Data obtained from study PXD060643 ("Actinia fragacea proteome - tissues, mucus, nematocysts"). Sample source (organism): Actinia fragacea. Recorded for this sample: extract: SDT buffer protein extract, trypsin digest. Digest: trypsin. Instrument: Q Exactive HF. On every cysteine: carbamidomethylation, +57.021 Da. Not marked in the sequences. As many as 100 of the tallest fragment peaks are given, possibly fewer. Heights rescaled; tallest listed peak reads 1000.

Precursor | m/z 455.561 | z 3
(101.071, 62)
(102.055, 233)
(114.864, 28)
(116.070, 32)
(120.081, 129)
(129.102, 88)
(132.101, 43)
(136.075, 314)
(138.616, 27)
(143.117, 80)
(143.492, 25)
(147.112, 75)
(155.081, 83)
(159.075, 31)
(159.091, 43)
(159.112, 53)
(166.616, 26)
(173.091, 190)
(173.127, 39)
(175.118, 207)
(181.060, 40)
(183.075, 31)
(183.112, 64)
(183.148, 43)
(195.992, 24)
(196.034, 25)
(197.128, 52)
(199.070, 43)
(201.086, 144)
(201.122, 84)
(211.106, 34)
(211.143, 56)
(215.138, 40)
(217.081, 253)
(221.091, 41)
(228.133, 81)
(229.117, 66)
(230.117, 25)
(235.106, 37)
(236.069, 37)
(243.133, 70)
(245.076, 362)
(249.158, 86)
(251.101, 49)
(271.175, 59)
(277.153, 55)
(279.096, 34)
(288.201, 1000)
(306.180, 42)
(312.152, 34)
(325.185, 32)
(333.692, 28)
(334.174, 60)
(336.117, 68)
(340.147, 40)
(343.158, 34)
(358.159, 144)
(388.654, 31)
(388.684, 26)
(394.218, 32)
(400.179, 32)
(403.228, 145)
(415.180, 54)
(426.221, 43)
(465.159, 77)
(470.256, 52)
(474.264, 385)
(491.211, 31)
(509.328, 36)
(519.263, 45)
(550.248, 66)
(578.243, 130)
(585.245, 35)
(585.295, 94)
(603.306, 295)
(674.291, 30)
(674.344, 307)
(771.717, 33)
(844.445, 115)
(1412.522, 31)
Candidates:
1. DEIYGIAEADLR	99%
Mods: none; Formula: C59H93N15O22; Calculated monoisotopic mass: 1363.6620 Da; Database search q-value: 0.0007; Precursor neutral mass: 1363.661 Da; Residues whose order the peaks leave open: D1-E2
Ions assigned: imm. E 102.055; imm. Y 136.075; internal AE-CO 173.091; y1 175.118; internal AE-H2O 183.075; internal AE 201.086; internal DL-CO 201.122; internal EI-CO 215.138; a2 217.081; internal YG 221.091; internal DL 229.117; internal EI 243.133; b2 245.076; internal IY-CO 249.158; y2-NH3 271.175; internal IY 277.153; y2 288.201; internal IYG 334.174; b3-H2O 340.147; b3 358.159; y7^2+ 394.218; y3 403.228; y4 474.264; a5 550.248; b5 578.243; y5-H2O 585.295; y5 603.306; y6 674.344; y8 844.445